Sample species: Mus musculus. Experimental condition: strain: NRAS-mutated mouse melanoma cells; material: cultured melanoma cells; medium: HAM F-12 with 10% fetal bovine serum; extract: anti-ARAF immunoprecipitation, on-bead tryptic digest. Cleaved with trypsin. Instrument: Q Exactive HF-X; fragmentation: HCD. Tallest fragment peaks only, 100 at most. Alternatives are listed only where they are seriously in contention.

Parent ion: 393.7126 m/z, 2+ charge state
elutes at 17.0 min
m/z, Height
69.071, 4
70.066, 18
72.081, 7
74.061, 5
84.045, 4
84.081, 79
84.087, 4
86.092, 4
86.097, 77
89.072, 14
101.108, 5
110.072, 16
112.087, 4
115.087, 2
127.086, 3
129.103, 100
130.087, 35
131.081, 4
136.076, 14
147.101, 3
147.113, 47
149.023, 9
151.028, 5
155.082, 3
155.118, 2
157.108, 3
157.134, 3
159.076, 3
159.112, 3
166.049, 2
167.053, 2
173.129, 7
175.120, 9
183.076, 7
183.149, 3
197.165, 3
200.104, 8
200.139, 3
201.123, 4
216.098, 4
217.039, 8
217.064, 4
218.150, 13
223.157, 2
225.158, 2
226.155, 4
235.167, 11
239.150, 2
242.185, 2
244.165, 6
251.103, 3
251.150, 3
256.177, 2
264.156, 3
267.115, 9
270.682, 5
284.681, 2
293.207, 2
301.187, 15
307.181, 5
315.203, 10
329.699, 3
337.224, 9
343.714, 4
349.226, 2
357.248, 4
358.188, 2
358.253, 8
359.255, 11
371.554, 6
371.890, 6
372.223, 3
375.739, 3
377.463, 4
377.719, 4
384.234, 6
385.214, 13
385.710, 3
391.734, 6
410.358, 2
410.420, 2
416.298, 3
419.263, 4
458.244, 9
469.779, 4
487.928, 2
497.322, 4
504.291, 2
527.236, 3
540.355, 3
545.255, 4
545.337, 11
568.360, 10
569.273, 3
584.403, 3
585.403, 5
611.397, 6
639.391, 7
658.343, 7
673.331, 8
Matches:
1. KPPMDAK, toss-up
2. QPLM[Oxidation]GPK, long shot
Different peptides fit this precursor.
Matched peaks for the leading candidate:
147.113  y1
218.150  y2
226.155  b2
569.273  b5
129.103  y1-H2O
130.087  y1-NH3
200.139  y2-H2O
201.123  y2-NH3
101.108  a1
70.066  Imm-P
84.081  Imm-K-NH3